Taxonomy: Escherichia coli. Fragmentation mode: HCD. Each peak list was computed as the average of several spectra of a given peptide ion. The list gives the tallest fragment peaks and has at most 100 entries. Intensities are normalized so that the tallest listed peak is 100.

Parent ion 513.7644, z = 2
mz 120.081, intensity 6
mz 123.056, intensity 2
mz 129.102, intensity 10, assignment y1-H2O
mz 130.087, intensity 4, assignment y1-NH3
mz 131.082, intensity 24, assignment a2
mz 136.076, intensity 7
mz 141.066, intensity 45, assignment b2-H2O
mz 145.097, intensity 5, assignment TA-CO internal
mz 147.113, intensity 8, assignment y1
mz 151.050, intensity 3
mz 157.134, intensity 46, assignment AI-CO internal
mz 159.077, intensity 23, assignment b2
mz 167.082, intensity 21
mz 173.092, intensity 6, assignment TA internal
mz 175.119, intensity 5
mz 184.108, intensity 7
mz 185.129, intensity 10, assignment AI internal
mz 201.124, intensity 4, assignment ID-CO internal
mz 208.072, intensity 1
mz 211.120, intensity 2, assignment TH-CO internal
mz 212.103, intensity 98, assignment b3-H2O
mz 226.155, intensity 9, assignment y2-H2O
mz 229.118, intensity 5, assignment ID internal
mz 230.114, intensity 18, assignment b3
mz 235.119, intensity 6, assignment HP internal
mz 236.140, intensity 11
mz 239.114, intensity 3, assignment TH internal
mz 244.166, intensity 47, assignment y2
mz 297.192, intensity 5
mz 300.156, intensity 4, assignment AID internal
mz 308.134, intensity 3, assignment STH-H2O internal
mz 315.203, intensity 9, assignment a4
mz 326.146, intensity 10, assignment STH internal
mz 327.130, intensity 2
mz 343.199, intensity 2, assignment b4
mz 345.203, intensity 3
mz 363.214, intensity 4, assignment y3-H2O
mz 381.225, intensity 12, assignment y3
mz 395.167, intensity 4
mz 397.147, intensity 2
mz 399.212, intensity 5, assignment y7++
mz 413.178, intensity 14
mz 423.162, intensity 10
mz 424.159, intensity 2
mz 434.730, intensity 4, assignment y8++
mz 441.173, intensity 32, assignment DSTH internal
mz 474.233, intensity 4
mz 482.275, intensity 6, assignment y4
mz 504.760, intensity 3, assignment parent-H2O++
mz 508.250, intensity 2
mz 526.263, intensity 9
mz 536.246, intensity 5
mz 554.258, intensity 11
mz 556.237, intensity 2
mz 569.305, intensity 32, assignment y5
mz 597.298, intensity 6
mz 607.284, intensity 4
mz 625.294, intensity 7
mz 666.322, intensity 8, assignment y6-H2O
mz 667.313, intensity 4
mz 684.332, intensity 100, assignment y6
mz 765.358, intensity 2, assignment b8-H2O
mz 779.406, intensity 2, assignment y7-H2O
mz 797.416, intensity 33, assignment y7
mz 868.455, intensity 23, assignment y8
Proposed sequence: GTAIDSTHPK
Match confidence: 0.99
Other possibilities: -
PTMs: none | Molecular formula: C43H71N13O16 | Matched intensity: 81% | Bond coverage: 8 of 9 | Residues the ladder does not order: G1-T2